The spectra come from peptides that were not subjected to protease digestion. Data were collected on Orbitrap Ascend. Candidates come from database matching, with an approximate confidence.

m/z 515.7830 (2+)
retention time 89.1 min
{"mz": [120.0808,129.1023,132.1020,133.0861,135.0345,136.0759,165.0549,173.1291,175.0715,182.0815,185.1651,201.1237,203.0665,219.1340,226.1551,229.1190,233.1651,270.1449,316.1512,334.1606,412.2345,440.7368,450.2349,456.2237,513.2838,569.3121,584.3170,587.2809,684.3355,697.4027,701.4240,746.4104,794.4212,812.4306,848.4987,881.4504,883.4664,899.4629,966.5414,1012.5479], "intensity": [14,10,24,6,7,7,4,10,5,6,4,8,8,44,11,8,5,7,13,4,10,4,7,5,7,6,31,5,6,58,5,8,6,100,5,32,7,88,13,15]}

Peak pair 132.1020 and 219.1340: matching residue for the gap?
The interval measures 87.0320 and matches serine (S), residue mass 87.0320.

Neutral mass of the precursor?
In daltons, 1029.551, from (m/z − 1.00728) × 2.

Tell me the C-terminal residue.
Leucine or isoleucine, i.e. L/I.

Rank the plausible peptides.
1. KPWTALDSL [confident, 99%]

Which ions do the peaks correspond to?
132.1020: y1
219.1340: y2
334.1606: y3
226.1551: b2
412.2345: b3
513.2838: b4
584.3170: b5
697.4027: b6
812.4306: b7
899.4629: b8
450.2349: b8++
201.1237: y2-H2O
316.1512: y3-H2O
794.4212: b7-H2O
881.4504: b8-H2O
175.0715: int DS-CO
203.0665: int DS
229.1190: int LD
456.2237: int PWTA
569.3121: int PWTAL
684.3355: int PWTALD

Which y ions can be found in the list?
y1, y2 and y3.

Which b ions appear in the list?
b2, b3, b4, b5, b6, b7 and b8.